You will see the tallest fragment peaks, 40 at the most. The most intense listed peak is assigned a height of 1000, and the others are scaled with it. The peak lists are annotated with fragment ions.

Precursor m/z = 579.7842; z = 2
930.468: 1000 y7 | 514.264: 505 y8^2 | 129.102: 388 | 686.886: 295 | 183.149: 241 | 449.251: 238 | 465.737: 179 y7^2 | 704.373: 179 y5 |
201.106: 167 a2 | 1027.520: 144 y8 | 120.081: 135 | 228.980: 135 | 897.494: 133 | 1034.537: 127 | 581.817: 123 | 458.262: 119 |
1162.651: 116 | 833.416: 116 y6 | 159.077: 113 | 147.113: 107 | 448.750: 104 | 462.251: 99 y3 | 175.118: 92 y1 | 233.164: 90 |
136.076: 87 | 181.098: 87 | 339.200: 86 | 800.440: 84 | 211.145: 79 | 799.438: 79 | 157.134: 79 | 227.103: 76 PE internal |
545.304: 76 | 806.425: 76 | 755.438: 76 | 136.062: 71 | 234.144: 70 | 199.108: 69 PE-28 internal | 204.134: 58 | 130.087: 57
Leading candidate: MPPELETWR
Estimated probability: 99%
Theoretical neutral mass: 1157.5539 Da
Mass error: -0.1 ppm
Share of listed intensity explained: 43%
Bonds covered: 6 of 8
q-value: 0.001
Observed mass: 1157.554 Da
Order not fixed by the main ion series: L5-E6, T7-W8

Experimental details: Sample details: organism: Metallosphaera javensis and Candidatus Micrarchaeota ARM-1; material: whole cells; treatment: co-culture with symbiont ARM-1. Digest: trypsin. MS instrument: Orbitrap Exploris 480 | fragmentation: HCD.